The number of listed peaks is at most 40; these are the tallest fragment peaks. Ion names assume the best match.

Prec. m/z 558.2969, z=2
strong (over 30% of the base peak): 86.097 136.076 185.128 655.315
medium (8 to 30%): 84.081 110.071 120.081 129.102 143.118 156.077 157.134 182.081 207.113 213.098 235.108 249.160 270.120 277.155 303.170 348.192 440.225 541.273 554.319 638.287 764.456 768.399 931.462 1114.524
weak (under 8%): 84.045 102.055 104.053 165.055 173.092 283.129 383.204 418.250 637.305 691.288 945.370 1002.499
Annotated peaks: 86.097: imm L/I | 110.071: imm H | 136.076: imm Y | 156.077: y(1) | 157.134: a(2) | 185.128: b(2) | 207.113: int AY-CO | 213.098: y(2) | 235.108: int AY | 249.160: int YL-CO | 270.120: y(3) | 277.155: int YL | 348.192: b(3) | 383.204: y(4) | 440.225: y(5) | 541.273: y(6) | 637.305: y(7)-H2O | 638.287: y(7)-NH3 | 655.315: y(7) | 768.399: y(8) | 931.462: y(9) | 1002.499: y(10)
Rank 1: IAYLNTGIGGH [0.99]
Calculated monoisotopic mass: 1114.5771 Da | Precursor mass error: +1.9 ppm | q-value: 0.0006 | Precursor neutral mass: 1114.579 Da | Residues whose order the peaks leave open: none

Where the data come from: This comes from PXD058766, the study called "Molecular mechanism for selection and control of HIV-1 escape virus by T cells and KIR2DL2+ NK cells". Organisms in this study: Homo sapiens and Human immunodeficiency virus 1. Recorded for this sample: strain: CD4.221-C*12:02; material: B lymphoblastoid cells; treatment: HIV-1 NL4-3 PolV472A infection; genotype: virus Pol V472A mutant; time: 3 days post infection; extract: HLA class I peptides (W6/32 immunoprecipitation); fraction: odd fraction pool. Keep in mind that nobody digested this sample with a protease before measuring it. MS instrument: Q Exactive HF.